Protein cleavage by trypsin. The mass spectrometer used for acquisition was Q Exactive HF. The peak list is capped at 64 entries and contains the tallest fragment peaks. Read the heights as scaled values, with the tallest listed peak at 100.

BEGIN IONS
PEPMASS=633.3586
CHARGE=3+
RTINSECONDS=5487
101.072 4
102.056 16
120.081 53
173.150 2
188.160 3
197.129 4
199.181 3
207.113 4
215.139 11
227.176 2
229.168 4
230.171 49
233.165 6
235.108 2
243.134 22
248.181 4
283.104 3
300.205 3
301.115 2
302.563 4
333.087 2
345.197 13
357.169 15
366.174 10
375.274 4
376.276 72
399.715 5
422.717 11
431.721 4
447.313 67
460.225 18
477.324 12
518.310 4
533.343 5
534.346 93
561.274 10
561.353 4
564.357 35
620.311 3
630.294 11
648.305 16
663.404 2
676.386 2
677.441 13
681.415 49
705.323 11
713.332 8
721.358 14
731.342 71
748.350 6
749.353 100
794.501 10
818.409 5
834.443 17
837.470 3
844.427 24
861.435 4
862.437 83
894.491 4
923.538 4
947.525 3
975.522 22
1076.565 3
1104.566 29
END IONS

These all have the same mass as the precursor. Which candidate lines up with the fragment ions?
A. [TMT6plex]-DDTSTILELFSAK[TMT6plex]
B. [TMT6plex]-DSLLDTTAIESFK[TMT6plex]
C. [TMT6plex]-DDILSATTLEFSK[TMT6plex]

The answer is [TMT6plex]-DDTSTILELFSAK[TMT6plex], option A. The matched b and y ions number 14 for A, 4 for B and 3 for C.

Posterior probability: 0.99
Matched peaks:
mz,ion
102.056,immonium E
120.081,immonium F
197.129,internal TI-18
199.181,internal IL-28
207.113,internal FS-28
215.139,internal TI
227.176,internal IL
230.171,whole tag
235.108,internal FS
243.134,internal LE
345.197,b1
376.276,y1
447.313,y2
460.225,b2
534.346,y3
561.274,b3
620.311,a4
630.294,b4-18
648.305,b4
663.404,y4-18
681.415,y4
721.358,a5
731.342,b5-18
749.353,b5
794.501,y5
834.443,a6
844.427,b6-18
862.437,b6
923.538,y6
947.525,a7
975.522,b7
1076.565,a8
1104.566,b8